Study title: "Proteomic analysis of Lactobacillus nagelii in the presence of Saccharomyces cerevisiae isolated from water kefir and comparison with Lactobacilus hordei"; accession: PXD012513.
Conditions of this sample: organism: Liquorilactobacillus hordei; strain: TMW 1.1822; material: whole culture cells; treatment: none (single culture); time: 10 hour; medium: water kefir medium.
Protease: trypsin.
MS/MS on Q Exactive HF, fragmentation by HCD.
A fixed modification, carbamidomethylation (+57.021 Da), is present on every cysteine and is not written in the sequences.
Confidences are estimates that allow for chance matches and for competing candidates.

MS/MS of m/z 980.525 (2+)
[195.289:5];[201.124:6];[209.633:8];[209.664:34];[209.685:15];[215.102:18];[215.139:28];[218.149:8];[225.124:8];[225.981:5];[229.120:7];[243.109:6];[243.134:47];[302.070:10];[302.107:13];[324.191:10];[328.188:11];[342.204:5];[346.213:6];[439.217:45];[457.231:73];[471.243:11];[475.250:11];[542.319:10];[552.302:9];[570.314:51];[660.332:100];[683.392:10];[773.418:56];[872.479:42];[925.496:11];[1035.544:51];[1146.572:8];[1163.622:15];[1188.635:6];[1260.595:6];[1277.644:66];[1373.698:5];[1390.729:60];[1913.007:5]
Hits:
1. EIVDILNQYVIGQEQAK: 99%
Mods: none
From protein: ATP-dependent Clp protease ATP-binding subunit ClpX (clpX, A0A3Q8CM39)
Location: 66-82
Order not shown by the fragments: E1-I2, G12-Q13, A16-K17
Peak labels: y(6) 660.33 | b(4) 457.23 | y(11) 1277.64 | y(12) 1390.73 | y(7) 773.42 | b(5) 570.31 | y(9) 1035.54 | b(2) 243.13 | b(4)-H2O 439.22 | y(8) 872.48 | a(2) 215.14 | int VD 215.10 | y(10) 1163.62 | b(8) 925.50 | y(4) 475.25 | int IVD 328.19 | b(6) 683.39 | b(3)-H2O 324.19 | a(5) 542.32 | b(5)-H2O 552.30 | y(2) 218.15 | y(10)-NH3 1146.57 | b(2)-H2O 225.12 | int DI 229.12 | int NQ 243.11 | y(3) 346.21 | y(2)-NH3 201.12 | b(3) 342.20 | y(12)-NH3 1373.70